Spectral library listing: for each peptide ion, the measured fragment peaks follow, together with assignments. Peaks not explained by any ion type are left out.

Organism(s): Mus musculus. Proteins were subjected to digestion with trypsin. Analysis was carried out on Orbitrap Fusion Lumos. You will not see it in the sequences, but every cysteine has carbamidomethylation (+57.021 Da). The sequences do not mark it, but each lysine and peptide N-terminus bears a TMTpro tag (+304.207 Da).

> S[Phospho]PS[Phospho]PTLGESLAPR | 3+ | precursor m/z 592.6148
(175.12;8) y1
(255.14;15) y2-NH3
(272.17;11) y2
(305.21;12) cleaved tag
(343.21;10) y3
(456.29;8) y4
(543.32;33) y5
(638.29;26) b3-H3PO4
(672.37;14) y6
(729.39;100) y7
(842.47;40) y8
(943.52;20) y9
Confidence: 0.99

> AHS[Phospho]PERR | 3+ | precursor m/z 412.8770
(110.07;91) immonium H
(112.09;21) immonium R-NH3
(166.11;22) y2(2+)
(175.12;100) y1
(305.21;13) cleaved tag
(348.26;19) a1
(376.25;70) b1
(513.31;15) b2
(540.29;26) y4-NH3
(557.31;40) y4
(626.34;21) y5-H3PO4
(763.39;31) y6-H3PO4
Confidence: 0.99

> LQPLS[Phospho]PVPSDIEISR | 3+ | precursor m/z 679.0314
(175.12;5) y1
(300.12;6) int. PSD
(305.21;4) cleaved tag
(375.23;5) y3
(390.30;4) a1
(418.30;21) b1
(504.28;5) y4
(518.36;4) a2
(542.24;5) int. PSDIE
(546.36;65) b2
(617.36;20) y5
(732.39;10) y6
(756.49;5) b4
(819.42;20) y7
(825.51;15) b5-H3PO4
(898.46;4) y8-H2O
(916.47;100) y8
(922.57;19) b6-H3PO4
(1015.54;5) y9
(1112.59;8) y10
(1181.61;4) y11-H3PO4
Confidence: 0.99